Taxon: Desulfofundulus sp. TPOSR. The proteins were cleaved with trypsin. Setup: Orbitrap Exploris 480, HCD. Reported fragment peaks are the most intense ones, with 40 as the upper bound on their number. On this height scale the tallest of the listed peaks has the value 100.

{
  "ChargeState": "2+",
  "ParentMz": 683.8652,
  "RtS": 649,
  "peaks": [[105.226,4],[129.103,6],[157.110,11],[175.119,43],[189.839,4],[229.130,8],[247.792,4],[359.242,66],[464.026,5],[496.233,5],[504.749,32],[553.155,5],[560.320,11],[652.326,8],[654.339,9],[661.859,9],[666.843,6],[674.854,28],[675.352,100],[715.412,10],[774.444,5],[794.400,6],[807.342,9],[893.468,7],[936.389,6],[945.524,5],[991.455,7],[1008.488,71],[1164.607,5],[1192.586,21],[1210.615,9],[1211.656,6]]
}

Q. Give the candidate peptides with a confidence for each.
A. RAGHTEAAVDLAR
Match probability: 0.99
Other possibilities: none found

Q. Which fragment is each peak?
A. y1-H2O (157.11) | y1 (175.12) | y2-NH3 (229.13) | y3 (359.24) | b10-NH3 2+ (496.23) | b10 2+ (504.75) | b6 (652.33) | parent-H2O 2+ (674.85) | parent-NH3 2+ (675.35) | y7 (715.41) | b8 (794.40) | b9 (893.47) | b10-NH3 (991.46) | b10 (1008.49) | b12 (1192.59) | y12 (1210.62)

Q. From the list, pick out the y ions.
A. y1, y3, y7 and y12.

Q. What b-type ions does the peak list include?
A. b6, b8, b9, b10 and b12.

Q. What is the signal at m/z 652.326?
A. The peak at m/z 652.326 is the ion b6, which here means the first 6 residues (RAGHTE), charge 1+.

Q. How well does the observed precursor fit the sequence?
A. theoretical_mz=683.8629; error=+3.3 ppm.